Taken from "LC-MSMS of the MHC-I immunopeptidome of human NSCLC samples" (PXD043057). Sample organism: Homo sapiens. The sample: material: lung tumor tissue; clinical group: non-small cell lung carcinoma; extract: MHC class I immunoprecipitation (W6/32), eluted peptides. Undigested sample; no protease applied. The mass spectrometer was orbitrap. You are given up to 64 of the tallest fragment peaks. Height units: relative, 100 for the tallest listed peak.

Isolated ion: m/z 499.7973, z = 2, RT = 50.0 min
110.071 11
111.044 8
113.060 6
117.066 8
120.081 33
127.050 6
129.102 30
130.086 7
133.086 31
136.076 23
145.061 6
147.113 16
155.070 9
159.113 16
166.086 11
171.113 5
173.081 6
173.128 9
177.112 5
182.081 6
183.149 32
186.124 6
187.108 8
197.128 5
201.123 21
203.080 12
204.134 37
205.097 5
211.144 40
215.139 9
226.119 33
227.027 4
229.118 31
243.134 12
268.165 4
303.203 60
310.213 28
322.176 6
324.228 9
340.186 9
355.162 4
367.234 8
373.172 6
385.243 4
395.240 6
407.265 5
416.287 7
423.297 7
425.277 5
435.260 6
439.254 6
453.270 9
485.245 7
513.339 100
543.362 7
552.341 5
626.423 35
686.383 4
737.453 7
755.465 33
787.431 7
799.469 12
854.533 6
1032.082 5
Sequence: GSVELPIVGK
Match confidence: almost certain
Elemental formula: C45H79N11O14
Monoisotopic mass: 997.5808 Da
Error: -0.7 ppm
Explained intensity: 70%
Bonds covered: 8 of 9
From protein: Plasmanylethanolamine desaturase 1 (PEDS1, A5PLL7)
Residues: 102-111
Species: Homo sapiens
Neutral mass: 997.580 Da
Residues the ladder does not order: G1-S2
Fragment ions:
117.07 a2
127.05 b2-H2O
129.10 y1-H2O
130.09 y1-NH3
145.06 b2
147.11 y1
183.15 internal LP-CO
186.12 y2-H2O
187.11 y2-NH3
201.12 internal VE-CO
204.13 y2
211.14 internal LP
215.14 internal EL-CO
226.12 b3-H2O
229.12 internal VE
243.13 internal EL
303.20 y3
310.21 internal PIV
322.18 internal ELP-H2O
324.23 internal LPI
340.19 internal ELP
355.16 b4-H2O
367.23 internal PIVG
373.17 b4
416.29 y4
423.30 internal LPIV
439.25 internal VELP
453.27 internal ELPI
513.34 y5
626.42 y6
737.45 y7-H2O
755.47 y7
854.53 y8